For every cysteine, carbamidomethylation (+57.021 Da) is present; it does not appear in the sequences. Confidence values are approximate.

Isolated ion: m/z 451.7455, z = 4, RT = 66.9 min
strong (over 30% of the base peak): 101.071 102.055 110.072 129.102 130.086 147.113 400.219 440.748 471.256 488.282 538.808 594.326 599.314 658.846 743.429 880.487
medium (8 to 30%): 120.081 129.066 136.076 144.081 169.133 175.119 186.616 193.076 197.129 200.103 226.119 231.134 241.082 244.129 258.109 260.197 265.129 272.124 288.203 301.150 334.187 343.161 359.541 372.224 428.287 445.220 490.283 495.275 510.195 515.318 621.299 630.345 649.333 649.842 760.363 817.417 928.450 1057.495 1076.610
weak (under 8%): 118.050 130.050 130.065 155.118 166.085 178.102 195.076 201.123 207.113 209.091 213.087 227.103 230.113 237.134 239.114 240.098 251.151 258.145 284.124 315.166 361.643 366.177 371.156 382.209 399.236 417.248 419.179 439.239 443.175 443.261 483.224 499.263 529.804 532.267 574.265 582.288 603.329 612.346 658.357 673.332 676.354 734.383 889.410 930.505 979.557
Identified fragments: [(101.07, "imm(Q)"), (102.06, "imm(E)"), (110.07, "imm(H)"), (129.10, "y1-18"), (130.09, "y1-17"), (147.11, "y1"), (169.13, "internal PV-28"), (197.13, "internal PV"), (200.10, "internal AQ"), (226.12, "b2-18"), (227.10, "b2-17"), (230.11, "internal QE-28"), (237.13, "internal VH"), (240.10, "internal QE-18"), (244.13, "b2"), (251.15, "internal HL"), (258.11, "internal QE"), (260.20, "y2"), (272.12, "internal N[Deamidated]GV"), (284.12, "b3-17"), (301.15, "b3"), (334.19, "internal PVH"), (343.16, "internal N[Deamidated]GVA"), (359.54, "y10(3+)"), (366.18, "internal HLD"), (371.16, "internal DSPA"), (372.22, "a4"), (382.21, "b4-18"), (400.22, "b4"), (428.29, "y4"), (440.75, "y8(2+)"), (443.26, "a5"), (471.26, "b5"), (490.28, "y9(2+)"), (515.32, "y5"), (529.80, "y10-18(2+)"), (538.81, "y10(2+)"), (582.29, "b6-17"), (594.33, "y11-18(2+)"), (599.31, "b6"), (603.33, "y11(2+)"), (630.35, "y6"), (649.33, "internal PVHLDS"), (658.36, "y12-18(2+)"), (658.85, "y12-17(2+)"), (743.43, "y7"), (880.49, "y8"), (979.56, "y9"), (1076.61, "y10")]
Sequence: KN[Deamidated]GVAQEPVHLDSPAIK
P(correct): 99%
Modifications: deamidation on N2; Formula: C79H130N22O26; Calculated mass: 1802.9527 Da; Mass error: +0.1 ppm; Explained intensity: 72%; Residues whose order the peaks leave open: K1-N2, P14-A15

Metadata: Taxonomy: Homo sapiens. The sample: extract: depleted plasma, basic reversed-phase peptide fraction; fraction: 4. Fragmentation used: HCD.